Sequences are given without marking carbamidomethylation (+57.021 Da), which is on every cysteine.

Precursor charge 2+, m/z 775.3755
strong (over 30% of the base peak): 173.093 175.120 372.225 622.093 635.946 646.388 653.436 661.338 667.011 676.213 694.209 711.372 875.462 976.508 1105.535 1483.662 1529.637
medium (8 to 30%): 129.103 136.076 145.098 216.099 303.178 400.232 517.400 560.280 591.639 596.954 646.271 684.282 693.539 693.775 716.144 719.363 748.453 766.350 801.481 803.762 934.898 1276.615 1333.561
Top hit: TATGNETTLTEQQR
Confidence: 99%
Calculated monoisotopic mass: 1548.7380 Da
Precursor mass error: -1.0 ppm
Matched intensity: 24%
Bonds covered: 7 of 13
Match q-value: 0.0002
Source protein: Kinetoplast-associated protein, putative (Tb08.10K10.440, Q57YV4)
Location: 837-850
Stretches of unproven order: T1-A2, G4-E6, T8-T10, E11-Q12
Annotation: 145.098: a2 | 173.093: b2 | 175.120: y1 | 303.178: y2 | 560.280: y4 | 875.462: y7 | 976.508: y8 | 1276.615: y11

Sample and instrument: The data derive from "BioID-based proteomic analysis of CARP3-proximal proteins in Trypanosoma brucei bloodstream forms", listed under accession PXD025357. The origin of the sample is Trypanosoma brucei. Sample details: material: cells; time: bloodstream form. The protease here was trypsin. Acquisition was done on Q Exactive. Where isotope peaks gave a fragment's charge, it was converted to its singly charged m/z.